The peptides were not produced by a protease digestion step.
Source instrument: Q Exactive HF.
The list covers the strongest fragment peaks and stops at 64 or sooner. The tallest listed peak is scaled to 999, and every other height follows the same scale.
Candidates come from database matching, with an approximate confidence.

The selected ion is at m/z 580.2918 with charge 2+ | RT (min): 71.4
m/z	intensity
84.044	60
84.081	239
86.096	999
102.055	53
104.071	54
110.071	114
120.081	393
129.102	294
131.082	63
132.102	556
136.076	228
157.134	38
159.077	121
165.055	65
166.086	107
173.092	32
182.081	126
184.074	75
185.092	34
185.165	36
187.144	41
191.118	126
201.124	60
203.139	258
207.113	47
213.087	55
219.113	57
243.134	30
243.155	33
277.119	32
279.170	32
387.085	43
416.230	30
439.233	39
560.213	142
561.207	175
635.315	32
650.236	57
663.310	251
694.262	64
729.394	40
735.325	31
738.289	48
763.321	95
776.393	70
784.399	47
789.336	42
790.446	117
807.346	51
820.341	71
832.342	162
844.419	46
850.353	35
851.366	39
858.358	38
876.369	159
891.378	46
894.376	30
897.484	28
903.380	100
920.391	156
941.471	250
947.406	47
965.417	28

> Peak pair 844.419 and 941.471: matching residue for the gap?
The gap equals 97.052 and corresponds to proline (P), which has a residue mass of 97.053.

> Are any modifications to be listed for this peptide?
No modifications to list.

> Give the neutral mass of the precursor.
Evaluating 2 × (m/z − 1.00728) gives 1158.569 Da.

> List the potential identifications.
1) FAPDAELHIF - confident, 99%

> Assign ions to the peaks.
166.086 y1, 279.170 y2, 416.230 y3, 729.394 y6, 844.419 y7, 941.471 y8, 219.113 b2, 191.118 a2, 663.310 internal PDAELH, 84.044 imm. E-H2O, 86.096 imm. L/I, 102.055 imm. E, 110.071 imm. H, 120.081 imm. F